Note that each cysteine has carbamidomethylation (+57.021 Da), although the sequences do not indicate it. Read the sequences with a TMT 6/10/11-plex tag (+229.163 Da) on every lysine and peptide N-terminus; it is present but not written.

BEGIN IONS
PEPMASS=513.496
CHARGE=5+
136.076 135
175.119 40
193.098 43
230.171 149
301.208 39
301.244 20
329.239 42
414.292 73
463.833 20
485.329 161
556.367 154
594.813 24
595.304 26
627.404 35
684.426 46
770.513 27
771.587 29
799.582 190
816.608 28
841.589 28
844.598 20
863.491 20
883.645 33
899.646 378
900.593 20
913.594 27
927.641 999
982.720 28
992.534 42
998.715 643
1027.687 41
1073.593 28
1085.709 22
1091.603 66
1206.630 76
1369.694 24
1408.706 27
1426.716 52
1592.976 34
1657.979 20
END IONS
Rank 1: AIKEHKM[Oxidation]DQAIIFCR (0.90)
Calculated monoisotopic mass: 2562.4383 Da; Bond coverage: 5 of 14; Source protein: ATP-dependent RNA helicase DDX1 (DDX1, Q92499); Residues: 500-514; Protein's organism: Homo sapiens; Measured neutral mass: 2562.444 Da; Stretches of unproven order: K3-E4, H5-I11, I12-C14
Fragment matches:
175.119 → y1
230.171 → cleaved tag
301.208 → b1
414.292 → b2
595.304 → y4
900.593 → b4
1592.976 → b8-CH4SO

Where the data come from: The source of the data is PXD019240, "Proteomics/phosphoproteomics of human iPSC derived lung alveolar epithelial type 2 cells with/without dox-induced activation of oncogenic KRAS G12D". The biological source of the sample is Homo sapiens. Recorded for this sample: strain: iPSC line with NKX2-1 GFP and SFTPC tdTomato reporters; material: iPSC-derived alveolar epithelial type 2 cells; genotype: doxycycline-inducible KRAS G12D in AAVS1; extract: whole proteome; tmt mix: doxycycline vs vehicle. Proteins were proteolysed with trypsin. The data come from Q Exactive HF-X. Peaks come from MaxQuant's processed lists, in which most multiply charged fragments are given as 1+.